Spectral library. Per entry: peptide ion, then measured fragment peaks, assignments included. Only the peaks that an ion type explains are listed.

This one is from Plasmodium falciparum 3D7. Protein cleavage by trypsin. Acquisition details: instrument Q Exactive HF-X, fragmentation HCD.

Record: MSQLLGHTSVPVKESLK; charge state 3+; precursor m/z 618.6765
* 129.103[999] y1-H2O
* 800.491[988] y7
* 147.113[480] y1
* 861.992[319] y16^2
* 400.748[298] y7^2
* 1087.635[293] y10
* 754.449[261] y14^2
* 604.366[243] y5
* 347.140[208] b3
* 986.585[188] y9
* 809.965[163] y15-NH3^2
* 567.295[137] b11-H2O^2
* 1281.710[121] y12
Probability: 0.99

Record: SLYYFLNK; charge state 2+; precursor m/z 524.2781
* 86.097[999] Imm-L/I
* 173.129[767] a2
* 136.076[437] Imm-Y
* 120.081[274] Imm-F
* 201.124[249] b2
* 261.155[148] y2
* 847.433[134] y6
* 327.133[100] internal-YY
* 684.370[95] y5
* 84.082[71] Imm-K-NH3
* 474.202[70] internal-YYF
* 521.308[66] y4
* 374.240[63] y3
* 87.056[55] Imm-N
Probability: 0.99

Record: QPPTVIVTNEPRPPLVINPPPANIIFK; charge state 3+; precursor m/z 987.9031
* 208.109[999] b2-H2O
* 996.589[990] y9
* 982.230[867] precursor-NH3^3
* 506.263[612] b5-NH3
* 1368.789[552] y25^2
* 1220.222[528] y22^2
* 1163.682[479] y21^2
* 942.070[426] y17^2
* 1114.146[414] y20^2
* 294.182[392] y2
* 590.330[339] internal-PPPANI
* 619.347[320] b6-NH3
* 899.536[309] y8
* 407.265[212] y3
* 407.192[197] b4-NH3
* 1269.731[177] y23^2
* 209.092[177] b2-NH3
* 1063.603[142] y19^2
* 1061.574[134] b10-H2O
* 1629.984[100] y15
* 802.481[94] y7
Probability: 0.99

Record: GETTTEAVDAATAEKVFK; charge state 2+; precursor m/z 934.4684
* 294.181[999] y2
* 371.155[979] b4-H2O
* 187.071[958] b2
* 185.092[952] internal-TT-H2O
* 288.118[777] b3
* 1079.573[689] y10
* 472.202[591] b5-H2O
* 270.108[584] b3-H2O
* 521.344[545] y4
* 147.113[466] y1
* 129.102[450] y1-H2O
* 393.249[423] y3
* 302.134[412] internal-TEA
* 1178.642[395] y11
* 964.545[381] y9
* 159.076[374] a2
* 286.139[362] internal-AVD
* 1249.680[350] y12
* 203.102[349] internal-TT
* 822.472[331] y7
* 893.509[317] y8
* 601.242[292] b6-H2O
* 130.086[272] y1-NH3
Probability: 0.99

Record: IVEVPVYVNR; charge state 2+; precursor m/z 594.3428
* 747.417[999] y6
* 185.165[869] a2
* 86.097[748] Imm-L/I
* 213.161[703] b2
* 342.204[566] b3
* 975.527[364] y8
* 846.486[139] y7
* 229.119[118] internal-VE
* 374.210[104] y6^2
* 201.124[100] internal-VE-CO
* 551.297[75] y4
* 650.367[47] y5
* 84.045[45] Imm-E-H2O
* 730.392[41] y6-NH3
* 1074.593[39] y9
* 459.260[27] internal-VPVY
* 957.511[24] y8-H2O
Probability: 0.99